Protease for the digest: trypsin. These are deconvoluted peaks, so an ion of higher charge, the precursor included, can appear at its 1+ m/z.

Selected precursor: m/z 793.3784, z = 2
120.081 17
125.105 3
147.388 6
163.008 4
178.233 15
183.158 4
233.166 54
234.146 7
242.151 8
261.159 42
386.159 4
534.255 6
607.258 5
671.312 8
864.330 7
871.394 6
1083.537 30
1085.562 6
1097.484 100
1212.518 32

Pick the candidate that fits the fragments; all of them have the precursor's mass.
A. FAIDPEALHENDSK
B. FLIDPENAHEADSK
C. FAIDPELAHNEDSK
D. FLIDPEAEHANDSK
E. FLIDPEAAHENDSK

D, namely FLIDPEAEHANDSK. The number of matched b and y ions is 1 for A, 5 for B, 1 for C, 7 for D and 5 for E.

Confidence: 0.99
What each peak is:
* 120.08 = F immonium
* 233.17 = a2
* 234.15 = y2
* 261.16 = b2
* 534.26 = y5
* 671.31 = y6
* 871.39 = y8
* 1097.48 = y10
* 1212.52 = y11